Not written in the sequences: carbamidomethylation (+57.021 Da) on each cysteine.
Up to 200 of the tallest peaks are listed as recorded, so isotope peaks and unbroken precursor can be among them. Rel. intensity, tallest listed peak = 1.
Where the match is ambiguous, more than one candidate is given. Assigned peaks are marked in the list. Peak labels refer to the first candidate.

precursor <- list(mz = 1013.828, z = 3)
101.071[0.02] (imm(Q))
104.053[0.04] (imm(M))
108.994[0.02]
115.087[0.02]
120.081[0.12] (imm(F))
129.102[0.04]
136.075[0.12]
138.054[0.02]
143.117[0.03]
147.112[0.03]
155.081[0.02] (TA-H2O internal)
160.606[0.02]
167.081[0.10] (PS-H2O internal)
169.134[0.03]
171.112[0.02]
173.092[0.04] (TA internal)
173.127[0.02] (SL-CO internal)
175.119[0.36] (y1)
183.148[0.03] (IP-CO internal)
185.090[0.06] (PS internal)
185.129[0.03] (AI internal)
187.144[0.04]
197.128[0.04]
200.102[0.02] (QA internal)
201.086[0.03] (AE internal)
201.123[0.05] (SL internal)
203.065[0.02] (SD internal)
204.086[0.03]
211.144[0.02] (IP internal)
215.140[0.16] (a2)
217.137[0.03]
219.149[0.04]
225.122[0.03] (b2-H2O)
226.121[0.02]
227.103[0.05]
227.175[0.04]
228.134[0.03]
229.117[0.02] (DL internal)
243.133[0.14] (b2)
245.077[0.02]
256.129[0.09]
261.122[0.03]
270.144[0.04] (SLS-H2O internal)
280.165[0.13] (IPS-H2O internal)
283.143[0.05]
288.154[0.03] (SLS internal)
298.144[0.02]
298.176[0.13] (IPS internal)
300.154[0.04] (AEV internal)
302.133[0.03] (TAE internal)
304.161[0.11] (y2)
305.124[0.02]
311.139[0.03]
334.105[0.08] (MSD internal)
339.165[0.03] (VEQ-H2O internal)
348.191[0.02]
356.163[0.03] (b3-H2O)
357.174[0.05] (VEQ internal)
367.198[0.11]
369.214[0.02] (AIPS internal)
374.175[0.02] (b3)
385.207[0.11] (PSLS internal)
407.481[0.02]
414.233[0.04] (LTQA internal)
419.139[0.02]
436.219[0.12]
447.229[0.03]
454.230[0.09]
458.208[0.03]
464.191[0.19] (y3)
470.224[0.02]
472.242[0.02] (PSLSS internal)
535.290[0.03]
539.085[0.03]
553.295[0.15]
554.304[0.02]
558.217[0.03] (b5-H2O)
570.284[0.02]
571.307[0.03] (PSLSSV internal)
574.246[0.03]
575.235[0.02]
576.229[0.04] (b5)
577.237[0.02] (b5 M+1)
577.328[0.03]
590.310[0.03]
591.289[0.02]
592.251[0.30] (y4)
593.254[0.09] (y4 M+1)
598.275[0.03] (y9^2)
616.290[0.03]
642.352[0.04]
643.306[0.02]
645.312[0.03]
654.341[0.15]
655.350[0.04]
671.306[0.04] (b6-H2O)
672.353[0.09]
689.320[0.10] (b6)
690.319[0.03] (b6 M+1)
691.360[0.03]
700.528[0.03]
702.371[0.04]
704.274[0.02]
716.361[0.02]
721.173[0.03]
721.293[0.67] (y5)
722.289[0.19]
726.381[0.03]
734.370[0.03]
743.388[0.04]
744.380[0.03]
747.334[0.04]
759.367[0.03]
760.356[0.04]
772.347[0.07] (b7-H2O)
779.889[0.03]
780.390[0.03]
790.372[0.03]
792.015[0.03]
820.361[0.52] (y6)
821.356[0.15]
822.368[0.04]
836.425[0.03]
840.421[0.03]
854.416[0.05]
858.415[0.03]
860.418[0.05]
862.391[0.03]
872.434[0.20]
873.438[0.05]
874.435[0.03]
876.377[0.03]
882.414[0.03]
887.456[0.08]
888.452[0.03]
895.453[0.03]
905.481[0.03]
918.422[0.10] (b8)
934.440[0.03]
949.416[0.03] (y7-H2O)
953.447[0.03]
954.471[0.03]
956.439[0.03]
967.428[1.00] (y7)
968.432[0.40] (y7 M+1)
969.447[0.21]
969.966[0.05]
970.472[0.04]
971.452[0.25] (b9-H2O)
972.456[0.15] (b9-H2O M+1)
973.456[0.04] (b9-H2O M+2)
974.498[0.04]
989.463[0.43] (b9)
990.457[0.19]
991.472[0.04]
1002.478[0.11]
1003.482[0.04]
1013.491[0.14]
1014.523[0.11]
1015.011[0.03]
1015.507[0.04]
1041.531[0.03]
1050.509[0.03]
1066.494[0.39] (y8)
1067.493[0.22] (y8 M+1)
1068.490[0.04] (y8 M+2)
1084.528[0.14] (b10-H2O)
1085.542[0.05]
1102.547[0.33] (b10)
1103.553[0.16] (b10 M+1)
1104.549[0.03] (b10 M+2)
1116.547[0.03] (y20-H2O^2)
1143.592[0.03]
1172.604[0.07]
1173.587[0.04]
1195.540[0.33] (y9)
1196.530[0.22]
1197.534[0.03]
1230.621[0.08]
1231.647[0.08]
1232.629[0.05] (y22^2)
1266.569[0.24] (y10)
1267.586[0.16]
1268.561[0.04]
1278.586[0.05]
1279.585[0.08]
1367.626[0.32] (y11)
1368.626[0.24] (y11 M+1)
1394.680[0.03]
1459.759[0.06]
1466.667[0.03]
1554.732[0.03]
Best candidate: EIMSDLTQAIPSLSSVTAEVFVEQCER - confident, 99%
Mods: only the fixed ones | Monoisotopic mass: 3038.4577 Da | Protein match: Fibrous sheath-interacting protein 2 (FSIP2, Q5CZC0) | Location: 714-740 | Order not shown by the fragments: E1-I2, S4-D5, T7-Q8, P11-V16

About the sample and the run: In terms of species, the sample is from Homo sapiens. Sample details: material: ejaculated spermatozoa. Cleavage enzyme: trypsin. Fragment ions were generated by HCD.